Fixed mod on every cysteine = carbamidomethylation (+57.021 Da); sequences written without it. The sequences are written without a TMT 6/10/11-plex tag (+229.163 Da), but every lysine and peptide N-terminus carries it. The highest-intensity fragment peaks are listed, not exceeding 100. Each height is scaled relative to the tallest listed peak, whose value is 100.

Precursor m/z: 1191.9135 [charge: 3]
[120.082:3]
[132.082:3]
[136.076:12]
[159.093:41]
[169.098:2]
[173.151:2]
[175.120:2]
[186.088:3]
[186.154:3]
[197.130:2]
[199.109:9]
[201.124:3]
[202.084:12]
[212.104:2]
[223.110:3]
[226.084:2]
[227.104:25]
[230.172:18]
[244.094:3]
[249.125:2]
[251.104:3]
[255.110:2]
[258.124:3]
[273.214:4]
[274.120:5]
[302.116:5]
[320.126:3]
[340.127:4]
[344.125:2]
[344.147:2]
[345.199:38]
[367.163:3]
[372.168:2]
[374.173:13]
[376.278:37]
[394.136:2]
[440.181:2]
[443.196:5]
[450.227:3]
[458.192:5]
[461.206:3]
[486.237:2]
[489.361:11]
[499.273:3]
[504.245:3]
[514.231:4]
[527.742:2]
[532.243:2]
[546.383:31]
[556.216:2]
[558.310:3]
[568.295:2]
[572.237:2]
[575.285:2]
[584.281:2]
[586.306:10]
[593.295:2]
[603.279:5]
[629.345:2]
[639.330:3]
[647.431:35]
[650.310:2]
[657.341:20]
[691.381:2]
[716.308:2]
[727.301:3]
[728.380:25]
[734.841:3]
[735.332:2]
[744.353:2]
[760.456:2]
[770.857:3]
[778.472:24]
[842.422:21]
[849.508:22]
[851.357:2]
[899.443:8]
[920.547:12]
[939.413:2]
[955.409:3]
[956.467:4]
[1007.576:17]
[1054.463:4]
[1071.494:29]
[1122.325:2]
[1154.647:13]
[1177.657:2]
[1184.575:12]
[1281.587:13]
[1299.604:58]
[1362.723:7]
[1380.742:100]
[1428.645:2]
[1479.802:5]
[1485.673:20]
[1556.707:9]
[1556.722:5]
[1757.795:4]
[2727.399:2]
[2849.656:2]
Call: DPGSAANGGDLDWANSSSYVPEFSAAMTGLK
Confidence: confident
Chemical formula: C150[13C]8H239N37[15N]2O53S; Precursor mass error: +1.4 ppm; Intensity explained: 87%; Cleavages seen: 25 of 30; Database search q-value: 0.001; From protein: peptidylprolyl isomerase (H16_A1514, Q0KBH5); Neutral mass: 3572.719 Da
Fragment assignments: 120.082 immonium F, 136.076 immonium Y, 159.093 immonium W, 186.088 int. AN, 197.130 int. VP, 199.109 int. PE-CO, 202.084 int. NS, 223.110 int. SY-CO, 227.104 int. PE, 230.172 whole tag, 251.104 int. SY, 258.124 int. WA, 274.120 int. AAM, 302.116 int. DW, 344.147 int. DLD, 345.199 b1, 372.168 int. WAN, 374.173 int. PEF, 376.278 y1, 461.206 int. PEFS, 486.237 int. LDWA, 489.361 y2, 499.273 b3, 532.243 int. PEFSA, 546.383 y3, 558.310 a4, 568.295 b4-H2O, 586.306 b4, 603.279 int. PEFSAA, 629.345 a5, 639.330 b5-H2O, 647.431 y4, 657.341 b5, 728.380 b6, 760.456 y5-H2O, 778.472 y5, 842.422 b7, 849.508 y6, 899.443 b8, 920.547 y7, 956.467 b9, 1007.576 y8, 1054.463 b10-NH3, 1071.494 b10, 1154.647 y9, 1184.575 b11, 1281.587 b12-H2O, 1299.604 b12, 1362.723 y11-H2O, 1380.742 y11, 1479.802 y12, 1485.673 b13, 1556.722 b14, 1757.795 b16

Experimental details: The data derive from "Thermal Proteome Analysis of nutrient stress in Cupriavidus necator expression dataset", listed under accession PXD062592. Sample species: Cupriavidus necator H16. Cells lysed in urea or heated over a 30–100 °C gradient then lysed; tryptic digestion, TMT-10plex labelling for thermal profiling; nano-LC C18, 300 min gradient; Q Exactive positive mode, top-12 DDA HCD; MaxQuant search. Conditions of this sample: strain: H16; material: cells. The sample was digested using trypsin. Instrument for these spectra: Q Exactive. Fragments with a clear isotope pattern were recalculated as singly charged ions.